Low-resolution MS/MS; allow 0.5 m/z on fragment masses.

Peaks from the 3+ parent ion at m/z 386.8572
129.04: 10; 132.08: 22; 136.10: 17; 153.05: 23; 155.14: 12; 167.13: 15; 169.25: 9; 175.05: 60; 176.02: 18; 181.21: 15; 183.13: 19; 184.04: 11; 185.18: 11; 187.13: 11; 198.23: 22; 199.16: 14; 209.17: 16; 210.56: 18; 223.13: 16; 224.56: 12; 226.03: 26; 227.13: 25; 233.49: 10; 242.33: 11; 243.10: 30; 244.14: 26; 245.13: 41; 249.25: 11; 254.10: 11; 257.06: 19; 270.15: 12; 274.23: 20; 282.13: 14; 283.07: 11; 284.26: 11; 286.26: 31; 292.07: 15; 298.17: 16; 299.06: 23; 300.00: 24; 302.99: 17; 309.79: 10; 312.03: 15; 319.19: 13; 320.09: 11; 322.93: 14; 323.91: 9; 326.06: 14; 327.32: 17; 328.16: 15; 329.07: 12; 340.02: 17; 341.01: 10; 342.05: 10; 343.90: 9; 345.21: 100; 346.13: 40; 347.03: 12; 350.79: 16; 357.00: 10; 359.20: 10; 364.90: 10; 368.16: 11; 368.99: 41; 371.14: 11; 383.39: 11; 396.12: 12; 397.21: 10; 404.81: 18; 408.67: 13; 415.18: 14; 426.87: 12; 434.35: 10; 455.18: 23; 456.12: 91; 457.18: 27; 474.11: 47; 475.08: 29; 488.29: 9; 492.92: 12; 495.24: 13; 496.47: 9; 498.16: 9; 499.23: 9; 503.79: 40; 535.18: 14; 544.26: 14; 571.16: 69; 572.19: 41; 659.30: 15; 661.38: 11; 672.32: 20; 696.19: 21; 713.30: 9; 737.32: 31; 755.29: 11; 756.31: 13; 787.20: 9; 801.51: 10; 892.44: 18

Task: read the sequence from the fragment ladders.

Given a precursor m/z of 386.8572 and a charge of 3+, the neutral mass equals 1157.550 Da.

y series, read from the C-terminus, beginning at water plus a proton (19.018):
y1 175.05: +156.03 = R
y2 274.23: +99.18 = V
y3 345.21: +70.98 = A
y4 474.11: +128.90 = E
y5 571.16: +97.05 = P
y6 672.32: +101.16 = T
How far from the last y ion to MH+? 486.24 = residues not identified by this step

Reading the b ions from the N-terminus, with a proton (1.007) as the start:
b2 243.10: +242.09 = a gap that fits E + L/I, or K/Q + N (order open)
b3 340.02: +96.92 = P

Given the precursor mass, the b ion at 340.02 and the y ion at 672.32 break bonds that are 147.22 apart: a mass that would fit F, or M(+15.99)

What the steps support is <242.09>P<147.22>TPEAVR; they leave the rest open.

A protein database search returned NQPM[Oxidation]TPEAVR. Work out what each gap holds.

NQ weighs 242.102, for the gap of 242.09.
M[Oxidation] weighs 147.035, for the gap of 147.22.
Whole peptide: calculated 1157.550 Da, measured 1157.550.

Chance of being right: 0.99
Fragment annotation: 175.05 [y1+], 226.03 [b2-NH3+], 243.10 [b2+], 257.06 [y2-NH3+], 274.23 [y2+], 286.26 [y5++], 340.02 [b3+], 345.21 [y3+], 474.11 [y4+], 492.92 [b9++], 571.16 [y5+], 672.32 [y6+]